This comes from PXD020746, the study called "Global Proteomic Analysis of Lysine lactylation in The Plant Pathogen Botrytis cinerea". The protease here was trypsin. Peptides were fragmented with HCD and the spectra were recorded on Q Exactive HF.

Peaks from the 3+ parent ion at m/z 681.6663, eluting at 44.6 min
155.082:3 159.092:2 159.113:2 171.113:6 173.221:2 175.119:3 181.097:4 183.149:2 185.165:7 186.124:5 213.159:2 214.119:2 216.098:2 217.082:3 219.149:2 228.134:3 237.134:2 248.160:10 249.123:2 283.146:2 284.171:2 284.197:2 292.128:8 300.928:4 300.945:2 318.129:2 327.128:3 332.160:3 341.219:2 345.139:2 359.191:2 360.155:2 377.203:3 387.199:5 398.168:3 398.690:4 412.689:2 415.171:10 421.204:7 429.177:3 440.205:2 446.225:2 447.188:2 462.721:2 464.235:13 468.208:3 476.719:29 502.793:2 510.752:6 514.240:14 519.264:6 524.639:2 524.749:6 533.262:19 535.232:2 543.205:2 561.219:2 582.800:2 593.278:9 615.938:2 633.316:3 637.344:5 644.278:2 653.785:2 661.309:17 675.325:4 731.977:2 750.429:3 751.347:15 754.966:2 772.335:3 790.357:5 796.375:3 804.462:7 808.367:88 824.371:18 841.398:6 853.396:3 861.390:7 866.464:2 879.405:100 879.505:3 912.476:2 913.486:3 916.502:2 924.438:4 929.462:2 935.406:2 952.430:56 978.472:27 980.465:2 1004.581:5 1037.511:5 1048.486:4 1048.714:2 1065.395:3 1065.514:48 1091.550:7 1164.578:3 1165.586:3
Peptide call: NYHVFYQLVAGASESETK (almost certain)
Mods: none; Elemental formula: C92H135N23O30; Error: +1.2 ppm; Explained intensity: 78%; Order not fixed by the main ion series: N1-H3, A12-S13, T17-K18
Fragment matches:
mz,ion
879.405,y9
808.367,y8
952.430,b7
1065.514,b8
476.719,b7 2+
978.472,y10
533.262,b8 2+
824.371,b6
661.309,b5
751.347,y7
514.240,b4
464.235,y4
248.160,y2
415.171,b3
593.278,y5
292.128,YQ internal
185.165,LV-CO internal
861.390,y9-H2O
1091.550,y11
171.113,VA internal
524.749,b8-NH3 2+
790.357,y8-H2O
1048.486,b8-NH3
924.438,a7
228.134,VAG internal
377.203,y3
633.316,a5
468.208,b7-NH3 2+
217.082,SE internal
796.375,a6
1165.586,b9 M+1
1164.578,b9
440.205,y9 2+
935.406,b7-NH3
318.129,SET internal
237.134,HV internal
412.689,b6 2+
582.800,b9 2+
644.278,b5-NH3
341.219,QLV internal
284.197,LVA internal
446.225,y4-H2O
359.191,y3-H2O
216.098,GAS internal
345.139,GASE internal
213.159,LV internal